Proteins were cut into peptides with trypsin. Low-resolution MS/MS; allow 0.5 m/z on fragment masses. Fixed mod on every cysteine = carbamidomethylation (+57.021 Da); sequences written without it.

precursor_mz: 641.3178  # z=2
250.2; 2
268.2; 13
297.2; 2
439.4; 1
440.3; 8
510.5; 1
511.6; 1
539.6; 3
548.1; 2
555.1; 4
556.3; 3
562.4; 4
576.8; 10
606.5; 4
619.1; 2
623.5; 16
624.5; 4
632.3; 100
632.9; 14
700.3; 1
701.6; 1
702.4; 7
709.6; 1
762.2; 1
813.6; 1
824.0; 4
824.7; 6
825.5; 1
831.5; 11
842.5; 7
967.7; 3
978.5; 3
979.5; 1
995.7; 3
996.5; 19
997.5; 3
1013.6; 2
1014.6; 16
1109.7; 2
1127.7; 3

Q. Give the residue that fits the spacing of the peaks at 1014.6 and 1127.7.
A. Gap: 113.1 | Match: leucine or isoleucine (L/I) | Residue mass: 113.1

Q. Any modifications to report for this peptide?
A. Yes (a heavy SILAC label on K4 and a heavy SILAC label on K11).

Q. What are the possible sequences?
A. EGQK[Label:13C(6)15N(2)]EFDGDIK[Label:13C(6)15N(2)], very high, 99%

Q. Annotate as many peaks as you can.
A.
632.3 → parent-H2O++
996.5 → b9-H2O
1014.6 → b9
268.2 → y2
831.5 → y7
576.8 → y10++
440.3 → y4
842.5 → b7
702.4 → y6
562.4 → b5-H2O
1127.7 → b10
967.7 → y8
1109.7 → b10-H2O
297.2 → b3-H2O